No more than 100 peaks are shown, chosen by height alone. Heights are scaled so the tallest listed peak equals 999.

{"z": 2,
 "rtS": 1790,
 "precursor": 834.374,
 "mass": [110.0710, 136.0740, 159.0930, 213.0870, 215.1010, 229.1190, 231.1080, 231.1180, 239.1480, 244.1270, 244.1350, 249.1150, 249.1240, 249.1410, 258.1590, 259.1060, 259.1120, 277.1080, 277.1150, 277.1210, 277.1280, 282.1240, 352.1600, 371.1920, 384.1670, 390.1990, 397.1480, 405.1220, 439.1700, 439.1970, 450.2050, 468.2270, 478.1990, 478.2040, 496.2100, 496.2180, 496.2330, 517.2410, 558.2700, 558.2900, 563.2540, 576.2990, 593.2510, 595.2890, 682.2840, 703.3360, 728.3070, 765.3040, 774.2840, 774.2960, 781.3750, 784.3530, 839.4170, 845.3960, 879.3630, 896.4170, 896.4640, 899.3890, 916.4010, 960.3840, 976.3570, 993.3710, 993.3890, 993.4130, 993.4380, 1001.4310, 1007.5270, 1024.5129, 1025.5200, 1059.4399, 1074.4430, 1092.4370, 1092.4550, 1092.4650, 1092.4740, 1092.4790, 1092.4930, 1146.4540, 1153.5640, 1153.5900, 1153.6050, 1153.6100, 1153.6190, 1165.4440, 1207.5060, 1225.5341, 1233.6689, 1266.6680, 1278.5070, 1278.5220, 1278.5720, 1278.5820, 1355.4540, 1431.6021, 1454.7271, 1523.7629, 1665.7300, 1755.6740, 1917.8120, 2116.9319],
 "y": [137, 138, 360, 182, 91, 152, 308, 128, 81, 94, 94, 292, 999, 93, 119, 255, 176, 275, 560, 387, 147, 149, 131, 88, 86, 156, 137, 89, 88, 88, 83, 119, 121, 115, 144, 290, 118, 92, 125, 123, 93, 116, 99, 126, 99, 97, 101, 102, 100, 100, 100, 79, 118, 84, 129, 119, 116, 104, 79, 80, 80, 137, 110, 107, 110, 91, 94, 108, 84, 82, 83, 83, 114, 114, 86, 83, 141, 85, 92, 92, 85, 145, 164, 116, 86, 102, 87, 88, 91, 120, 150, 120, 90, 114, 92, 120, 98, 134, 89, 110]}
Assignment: EFIWVDGSHVDYSN, probability 90%
Modifications: none | Elemental formula: C76H102N18O25 | Theoretical neutral mass: 1666.7264 Da | Intensity explained: 25% | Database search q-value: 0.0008 | Taxon: Homo sapiens
Peaks accounted for: {"249.12": "a(2)", "277.12": "b(2)", "159.09": "Imm-W", "259.11": "b(2)-H2O", "390.20": "b(3)", "136.07": "Imm-Y", "397.15": "internal DGSH", "110.07": "Imm-H", "352.16": "internal HVD", "558.27": "b(4)-H2O", "1278.52": "y(11)", "1092.46": "y(10)", "993.39": "y(9)", "1074.44": "y(10)-H2O", "976.36": "y(9)-NH3", "916.40": "b(8)-H2O"}

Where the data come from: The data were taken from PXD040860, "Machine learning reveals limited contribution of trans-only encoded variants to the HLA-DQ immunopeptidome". Sample species: Homo sapiens. Experimental condition: run type: fraction series; strain: IHW09043; material: HLA-homozygous B lymphoblastoid cells; medium: RPMI with 15% fetal bovine serum and sodium pyruvate; extract: HLA-DQ-bound peptides (SPVL3 antibody affinity eluate); fraction: RP-HPLC fraction 22. There was no protease digestion in this experiment. The instrument was TripleTOF 5600.